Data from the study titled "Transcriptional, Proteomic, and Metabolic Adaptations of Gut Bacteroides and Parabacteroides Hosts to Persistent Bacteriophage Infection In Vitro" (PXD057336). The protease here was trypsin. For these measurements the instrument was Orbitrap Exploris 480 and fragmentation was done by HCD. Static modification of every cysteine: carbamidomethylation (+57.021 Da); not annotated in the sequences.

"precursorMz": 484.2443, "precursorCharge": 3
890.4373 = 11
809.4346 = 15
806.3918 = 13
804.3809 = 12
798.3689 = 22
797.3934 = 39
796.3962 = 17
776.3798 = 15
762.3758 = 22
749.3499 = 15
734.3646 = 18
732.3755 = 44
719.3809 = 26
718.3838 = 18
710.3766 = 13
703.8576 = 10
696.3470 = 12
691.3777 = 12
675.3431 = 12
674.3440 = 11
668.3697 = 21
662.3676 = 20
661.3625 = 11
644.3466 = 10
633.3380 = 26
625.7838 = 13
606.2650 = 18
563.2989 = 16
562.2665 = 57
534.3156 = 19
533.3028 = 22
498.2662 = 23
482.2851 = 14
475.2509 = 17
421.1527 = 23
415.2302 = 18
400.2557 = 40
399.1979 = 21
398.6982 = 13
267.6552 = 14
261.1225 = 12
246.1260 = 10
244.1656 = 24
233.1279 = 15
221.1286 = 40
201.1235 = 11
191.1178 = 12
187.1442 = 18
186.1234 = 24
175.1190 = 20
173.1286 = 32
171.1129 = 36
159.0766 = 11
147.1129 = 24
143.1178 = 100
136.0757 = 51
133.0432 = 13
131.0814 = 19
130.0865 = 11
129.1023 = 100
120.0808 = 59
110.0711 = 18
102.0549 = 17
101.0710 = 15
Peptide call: GKPYCIGIM[+15.9949]GNPK [0.99]
PTMs: oxidation on M9 | Calculated mass: 1449.7108 Da | Precursor mass error: +0.2 ppm | Intensity explained: 33% | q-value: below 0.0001 | Residues the ladder does not order: G1-K2, P3-C5, G10-N11
Fragment assignments:
129.1023 y1-H2O
130.0865 y1-NH3
133.0432 Imm-C(cam)
136.0757 Imm-Y
147.1129 y1
186.1234 b2
244.1656 y2
415.2302 y4
421.1527 PYC internal
498.2662 y5-CH4SO
562.2665 y5
606.2650 b5
668.3697 y7-CH4SO
675.3431 y6
732.3755 y7
776.3798 b7
Looks chimeric with: IREYAEQYPGVK (3+, m/z 484.92): y4 400.2557, b5 633.3380, y6 691.3777, b6 762.3758, b7 890.4373